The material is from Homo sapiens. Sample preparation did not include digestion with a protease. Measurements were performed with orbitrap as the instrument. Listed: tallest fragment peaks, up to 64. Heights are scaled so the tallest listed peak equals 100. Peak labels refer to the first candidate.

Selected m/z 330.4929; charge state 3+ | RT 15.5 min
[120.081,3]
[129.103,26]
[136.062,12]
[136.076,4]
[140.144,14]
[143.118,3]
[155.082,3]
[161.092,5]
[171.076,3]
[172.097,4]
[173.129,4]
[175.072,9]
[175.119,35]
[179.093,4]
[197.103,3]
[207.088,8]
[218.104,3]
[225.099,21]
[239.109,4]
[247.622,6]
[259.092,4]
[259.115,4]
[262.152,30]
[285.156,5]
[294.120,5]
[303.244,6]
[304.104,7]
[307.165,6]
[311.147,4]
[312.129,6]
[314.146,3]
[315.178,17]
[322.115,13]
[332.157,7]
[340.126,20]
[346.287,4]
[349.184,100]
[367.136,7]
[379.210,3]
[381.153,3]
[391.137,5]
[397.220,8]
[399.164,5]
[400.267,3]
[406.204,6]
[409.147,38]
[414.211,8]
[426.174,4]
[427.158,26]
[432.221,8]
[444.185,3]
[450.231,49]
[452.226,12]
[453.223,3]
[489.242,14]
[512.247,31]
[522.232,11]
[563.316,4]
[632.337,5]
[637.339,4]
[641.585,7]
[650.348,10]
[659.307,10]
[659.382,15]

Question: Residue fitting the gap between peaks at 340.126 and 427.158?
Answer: The interval measures 87.032 and matches serine (S), residue mass 87.032.

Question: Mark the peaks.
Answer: 175.119: y1 +R, 262.152: y2 +S, 349.184: y3 +S, 450.231: y4 +T, 563.316: y5 +I, 650.348: y6 +S, 340.126: b3 +DSH, 427.158: b4 +S, 332.157: y3-NH3, 432.221: y4-H2O, 632.337: y6-H2O, 322.115: b3-H2O, 409.147: b4-H2O, 522.232: b5-H2O, 175.072: a2, 312.129: a3, 399.164: a4, 197.103: internal-SH-CO, 207.088: internal-SH-H2O, 225.099: internal-SH

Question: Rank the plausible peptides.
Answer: DSHSITSSR
How sure: 99%
Could also be: none in contention